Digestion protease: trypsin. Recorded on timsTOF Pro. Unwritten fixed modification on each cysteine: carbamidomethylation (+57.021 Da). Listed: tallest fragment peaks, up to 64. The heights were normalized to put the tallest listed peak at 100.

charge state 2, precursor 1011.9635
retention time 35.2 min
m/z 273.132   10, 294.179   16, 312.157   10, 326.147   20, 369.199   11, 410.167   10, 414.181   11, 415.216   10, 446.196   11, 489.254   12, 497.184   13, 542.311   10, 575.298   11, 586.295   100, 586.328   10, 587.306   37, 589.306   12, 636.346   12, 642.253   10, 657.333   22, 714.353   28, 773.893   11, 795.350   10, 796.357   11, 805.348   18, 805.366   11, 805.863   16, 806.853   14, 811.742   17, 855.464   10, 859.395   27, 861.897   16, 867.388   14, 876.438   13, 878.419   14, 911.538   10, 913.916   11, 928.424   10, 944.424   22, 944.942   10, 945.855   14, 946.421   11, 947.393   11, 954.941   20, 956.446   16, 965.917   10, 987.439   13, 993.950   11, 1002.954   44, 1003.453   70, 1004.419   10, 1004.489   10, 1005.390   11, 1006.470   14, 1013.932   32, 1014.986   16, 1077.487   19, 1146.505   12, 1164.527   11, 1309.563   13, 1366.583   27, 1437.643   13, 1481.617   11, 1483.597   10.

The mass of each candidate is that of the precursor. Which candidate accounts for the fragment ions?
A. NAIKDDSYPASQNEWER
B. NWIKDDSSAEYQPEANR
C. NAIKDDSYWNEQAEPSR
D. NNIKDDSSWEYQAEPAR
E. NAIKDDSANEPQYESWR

NWIKDDSSAEYQPEANR, candidate B. Compare the matched b and y ions: 4 for A, 17 for B, 4 for C, 1 for D and 4 for E.

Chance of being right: 99%
Fragment annotation:
586.295 y5
1003.453 parent-NH3++
1002.954 parent-H2O++
714.353 y6
1366.583 y12
859.395 b7
657.333 b5
954.941 y16++
1077.487 y9
861.897 y15++
805.863 y14++ M+1
1006.470 y8
1437.643 b12
1309.563 b11
1146.505 b10
796.357 y14-H2O++
805.366 y14++
946.421 b8
1164.527 y10
1481.617 y13
273.132 a2
542.311 b4
928.424 b8-H2O